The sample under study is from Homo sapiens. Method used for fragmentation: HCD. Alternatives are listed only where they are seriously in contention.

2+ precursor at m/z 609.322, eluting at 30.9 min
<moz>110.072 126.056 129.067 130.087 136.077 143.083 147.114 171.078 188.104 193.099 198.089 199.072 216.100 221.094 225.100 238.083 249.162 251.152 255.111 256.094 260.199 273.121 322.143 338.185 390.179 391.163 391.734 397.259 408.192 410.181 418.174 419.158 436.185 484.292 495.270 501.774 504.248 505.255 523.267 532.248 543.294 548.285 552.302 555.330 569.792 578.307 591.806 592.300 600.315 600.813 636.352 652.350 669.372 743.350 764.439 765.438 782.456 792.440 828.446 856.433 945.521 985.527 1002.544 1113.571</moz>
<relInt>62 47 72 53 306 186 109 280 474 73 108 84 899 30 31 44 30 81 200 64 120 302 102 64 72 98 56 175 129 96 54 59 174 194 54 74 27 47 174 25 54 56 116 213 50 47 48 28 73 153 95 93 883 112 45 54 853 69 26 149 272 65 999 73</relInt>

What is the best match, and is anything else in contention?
{"NTGYINASHIK": "99%"}

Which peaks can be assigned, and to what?
1002.544 y9; 216.100 b2; 669.372 y6; 782.456 y7; 188.104 a2; 136.077 immonium Y; 273.121 b3; 945.521 y8; 555.330 y5; 255.111 b3-H2O; 484.292 y4; 397.259 y3; 436.185 b4; 600.813 parent-NH3++; 408.192 a4; 260.199 y2; 552.302 y10++; 147.114 y1; 198.089 b2-H2O; 322.143 internal TGY; 410.181 internal NASH; 652.350 y6-NH3; 199.072 b2-NH3; 251.152 internal HI; 501.774 y9++; 193.099 internal GY-CO; 600.315 parent-H2O++; 256.094 b3-NH3; 338.185 internal SHI; 110.072 immonium H; 419.158 b4-NH3; 391.734 y7++; 418.174 b4-H2O; 543.294 y10-H2O++; 765.438 y7-NH3; 130.087 y1-NH3; 225.100 internal SH; 221.094 internal GY; 532.248 b5-NH3

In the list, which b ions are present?
b2, b3 and b4.

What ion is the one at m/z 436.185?
The m/z 436.185 peak is b4, meaning the first 4 residues (NTGY), charge 1+.

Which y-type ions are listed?
y1, y2, y3, y4, y5, y6, y7, y8, y9 and y10.